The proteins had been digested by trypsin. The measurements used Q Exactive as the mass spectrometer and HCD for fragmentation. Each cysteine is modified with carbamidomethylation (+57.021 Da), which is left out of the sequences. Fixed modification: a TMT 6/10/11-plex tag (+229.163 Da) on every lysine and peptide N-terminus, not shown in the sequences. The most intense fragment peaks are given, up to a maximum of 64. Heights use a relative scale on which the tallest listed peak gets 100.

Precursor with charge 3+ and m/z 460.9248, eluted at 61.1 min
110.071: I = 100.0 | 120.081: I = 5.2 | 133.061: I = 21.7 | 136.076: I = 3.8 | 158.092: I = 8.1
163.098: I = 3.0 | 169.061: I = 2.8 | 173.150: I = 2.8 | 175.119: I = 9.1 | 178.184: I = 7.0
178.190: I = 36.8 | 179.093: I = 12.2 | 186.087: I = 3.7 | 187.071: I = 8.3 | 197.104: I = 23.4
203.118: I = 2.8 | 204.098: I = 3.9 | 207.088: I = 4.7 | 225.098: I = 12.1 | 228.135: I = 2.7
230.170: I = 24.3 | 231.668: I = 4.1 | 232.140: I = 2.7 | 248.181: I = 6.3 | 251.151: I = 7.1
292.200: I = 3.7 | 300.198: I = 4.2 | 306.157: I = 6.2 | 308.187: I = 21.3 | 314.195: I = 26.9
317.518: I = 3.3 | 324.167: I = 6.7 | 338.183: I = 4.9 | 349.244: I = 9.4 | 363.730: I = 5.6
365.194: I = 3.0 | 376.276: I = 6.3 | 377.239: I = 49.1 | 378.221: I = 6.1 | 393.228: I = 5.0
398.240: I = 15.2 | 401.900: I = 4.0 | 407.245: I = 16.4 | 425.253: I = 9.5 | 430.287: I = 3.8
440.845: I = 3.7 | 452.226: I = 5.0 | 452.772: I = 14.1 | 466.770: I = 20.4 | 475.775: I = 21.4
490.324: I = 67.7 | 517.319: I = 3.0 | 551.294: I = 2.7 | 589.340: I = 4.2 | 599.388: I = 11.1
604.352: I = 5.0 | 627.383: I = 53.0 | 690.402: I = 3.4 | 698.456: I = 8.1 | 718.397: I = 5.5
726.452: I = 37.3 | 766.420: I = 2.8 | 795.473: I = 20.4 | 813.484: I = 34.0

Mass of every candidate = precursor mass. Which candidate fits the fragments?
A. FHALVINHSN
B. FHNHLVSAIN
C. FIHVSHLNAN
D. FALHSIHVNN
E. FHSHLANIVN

Result: C, FIHVSHLNAN. How many b and y ions match? 2 for A, 2 for B, 12 for C, 3 for D and 2 for E.

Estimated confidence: high
Identified fragments:
  133.061 y1 +N
  204.098 y2 +A
  377.239 b1 +F
  490.324 b2 +I
  627.383 b3 +H
  314.195 b3(2+)
  726.452 b4 +V
  363.730 b4(2+)
  813.484 b5 +S
  407.245 b5(2+)
  475.775 b6(2+) +H
  589.340 b8(2+) +LN
  186.087 y2-H2O
  187.071 y2-NH3
  795.473 b5-H2O
  398.240 b5-H2O(2+)
  466.770 b6-H2O(2+)
  349.244 a1
  599.388 a3
  698.456 a4
  197.104 int SH-CO
  207.088 int SH-H2O
  225.098 int SH
  228.135 int LN
  251.151 int IH
  306.157 int HVS-H2O
  324.167 int HVS
  338.183 int SHL
  365.194 int HLN
  452.226 int SHLN
  110.071 H immonium
  120.081 F immonium
  230.170 cleaved tag